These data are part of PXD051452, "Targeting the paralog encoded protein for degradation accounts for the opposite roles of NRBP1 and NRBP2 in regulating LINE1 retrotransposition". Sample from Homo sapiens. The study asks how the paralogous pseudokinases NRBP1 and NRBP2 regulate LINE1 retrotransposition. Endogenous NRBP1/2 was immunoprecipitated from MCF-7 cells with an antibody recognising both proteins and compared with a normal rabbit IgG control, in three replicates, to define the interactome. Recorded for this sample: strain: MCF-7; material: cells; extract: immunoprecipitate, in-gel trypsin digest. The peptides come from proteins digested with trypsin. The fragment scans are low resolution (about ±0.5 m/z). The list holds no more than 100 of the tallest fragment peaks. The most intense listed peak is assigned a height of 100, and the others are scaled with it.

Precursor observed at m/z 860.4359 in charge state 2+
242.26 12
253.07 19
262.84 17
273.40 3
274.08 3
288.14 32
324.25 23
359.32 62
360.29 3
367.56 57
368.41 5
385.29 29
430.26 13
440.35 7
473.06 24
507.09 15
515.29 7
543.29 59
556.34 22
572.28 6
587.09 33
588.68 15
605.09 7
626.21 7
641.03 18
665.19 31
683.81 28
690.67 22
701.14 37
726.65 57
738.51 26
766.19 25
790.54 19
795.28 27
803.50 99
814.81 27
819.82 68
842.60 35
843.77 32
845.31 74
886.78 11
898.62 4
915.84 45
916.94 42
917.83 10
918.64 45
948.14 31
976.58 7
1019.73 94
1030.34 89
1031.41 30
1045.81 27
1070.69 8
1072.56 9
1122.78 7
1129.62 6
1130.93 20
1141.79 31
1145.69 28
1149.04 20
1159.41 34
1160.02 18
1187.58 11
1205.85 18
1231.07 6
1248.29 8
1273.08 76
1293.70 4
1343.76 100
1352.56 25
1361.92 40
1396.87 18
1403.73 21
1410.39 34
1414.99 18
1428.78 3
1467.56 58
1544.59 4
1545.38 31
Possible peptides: {"[+42.0106]-LLDMGETDLM[+15.9949]LAALR": "85%"}
Formula: C73H126N18O25S2; Mass error: -0.6 ppm; Matched intensity: 31%; Cleavages seen: 11 of 14; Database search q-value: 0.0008; Protein: Protein unc-45 homolog A (UNC45A, Q9H3U1); Position in protein: 203-217; Taxon: Homo sapiens
Ion assignments: [(288.14, "y2"), (359.32, "y3"), (360.29, "y3 13C"), (430.26, "y4"), (515.29, "b4"), (543.29, "y5"), (572.28, "b5"), (701.14, "b6"), (726.65, "y13++"), (803.50, "y7"), (918.64, "y8"), (1019.73, "y9"), (1030.34, "b9"), (1031.41, "b9 13C"), (1159.41, "b10-H2O"), (1187.58, "y11-H2O")]